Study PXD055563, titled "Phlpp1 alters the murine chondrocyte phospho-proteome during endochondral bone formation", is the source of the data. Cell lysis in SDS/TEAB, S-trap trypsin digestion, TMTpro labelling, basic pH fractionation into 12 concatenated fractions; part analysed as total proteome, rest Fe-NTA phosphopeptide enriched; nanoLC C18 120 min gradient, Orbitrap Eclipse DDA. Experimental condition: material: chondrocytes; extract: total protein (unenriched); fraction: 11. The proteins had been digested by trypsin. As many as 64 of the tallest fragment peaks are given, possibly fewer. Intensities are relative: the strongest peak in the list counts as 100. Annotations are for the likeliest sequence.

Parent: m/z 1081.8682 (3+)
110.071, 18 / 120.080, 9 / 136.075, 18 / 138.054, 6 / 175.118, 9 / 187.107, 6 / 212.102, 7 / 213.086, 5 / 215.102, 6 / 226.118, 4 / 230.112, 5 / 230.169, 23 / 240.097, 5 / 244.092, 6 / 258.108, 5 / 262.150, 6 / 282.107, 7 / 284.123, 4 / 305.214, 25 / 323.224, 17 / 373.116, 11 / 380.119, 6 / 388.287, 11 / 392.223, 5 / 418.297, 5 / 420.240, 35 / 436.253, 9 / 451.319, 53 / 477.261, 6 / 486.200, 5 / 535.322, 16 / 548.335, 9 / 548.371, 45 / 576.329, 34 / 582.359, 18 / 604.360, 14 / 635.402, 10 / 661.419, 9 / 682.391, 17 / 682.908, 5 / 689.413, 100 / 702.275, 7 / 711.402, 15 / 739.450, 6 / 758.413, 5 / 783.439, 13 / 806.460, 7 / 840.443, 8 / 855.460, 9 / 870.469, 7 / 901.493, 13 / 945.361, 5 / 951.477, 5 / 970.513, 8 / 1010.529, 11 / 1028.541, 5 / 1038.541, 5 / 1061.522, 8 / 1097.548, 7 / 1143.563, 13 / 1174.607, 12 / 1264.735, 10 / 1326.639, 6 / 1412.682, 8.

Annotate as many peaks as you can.
| m/z | ion |
|---|---|
| 689.413 | b4 |
| 451.319 | y1 |
| 420.240 | b1 |
| 576.329 | b3 |
| 305.214 | intact tag |
| 582.359 | y2 |
| 711.402 | y3 |
| 901.493 | b6 |
| 1174.607 | b8 |
| 373.116 | internal PDC[Carbamidomethyl] |
| 548.335 | a3 |
| 661.419 | a4 |
| 840.443 | y4 |
| 1412.682 | y9 |
| 1061.522 | b7 |
| 702.275 | internal PDC[Carbamidomethyl]LTD |
| 1097.548 | y6 |
| 244.092 | internal DGA |
| 477.261 | b2 |
| 187.107 | internal VS |
| 215.102 | internal DV |
| 240.097 | internal EQ-H2O |
| 230.112 | internal EQ-CO |
| 258.108 | internal EQ |
| 213.086 | internal PD |
| 486.200 | internal LPDC[Carbamidomethyl] |
| 951.477 | y5-NH3 |

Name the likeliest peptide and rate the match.
[TMTpro]-N[Deamidated]GVLPDC[Carbamidomethyl]LTDGADVVSDLEQEEMK[TMTpro] [confident]